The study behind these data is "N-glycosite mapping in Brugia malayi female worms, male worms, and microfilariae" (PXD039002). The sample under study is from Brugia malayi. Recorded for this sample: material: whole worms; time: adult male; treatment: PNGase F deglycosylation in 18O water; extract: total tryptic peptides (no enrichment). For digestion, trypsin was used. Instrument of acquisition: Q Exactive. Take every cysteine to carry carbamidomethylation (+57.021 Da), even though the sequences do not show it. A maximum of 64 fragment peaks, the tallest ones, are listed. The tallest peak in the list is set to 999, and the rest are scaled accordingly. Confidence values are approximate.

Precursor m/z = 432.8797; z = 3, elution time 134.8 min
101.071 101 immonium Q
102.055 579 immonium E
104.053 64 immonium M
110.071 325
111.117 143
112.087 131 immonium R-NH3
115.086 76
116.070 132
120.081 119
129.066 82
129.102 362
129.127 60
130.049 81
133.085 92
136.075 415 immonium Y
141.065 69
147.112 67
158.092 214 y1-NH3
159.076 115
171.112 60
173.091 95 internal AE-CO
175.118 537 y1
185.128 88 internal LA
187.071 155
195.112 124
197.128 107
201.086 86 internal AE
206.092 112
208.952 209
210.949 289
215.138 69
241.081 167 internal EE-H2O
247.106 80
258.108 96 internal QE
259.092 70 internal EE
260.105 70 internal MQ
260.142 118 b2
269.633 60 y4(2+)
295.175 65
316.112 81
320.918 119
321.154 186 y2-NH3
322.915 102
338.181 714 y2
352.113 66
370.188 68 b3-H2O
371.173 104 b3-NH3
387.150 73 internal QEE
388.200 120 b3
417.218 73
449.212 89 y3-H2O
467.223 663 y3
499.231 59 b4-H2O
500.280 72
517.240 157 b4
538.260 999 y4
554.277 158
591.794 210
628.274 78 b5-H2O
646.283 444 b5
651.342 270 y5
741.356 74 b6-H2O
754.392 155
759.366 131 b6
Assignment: KMQEELAEYR - very strong
Precursor error: -0.6 ppm | Explained intensity: 64% | Observed mass: 1295.617 Da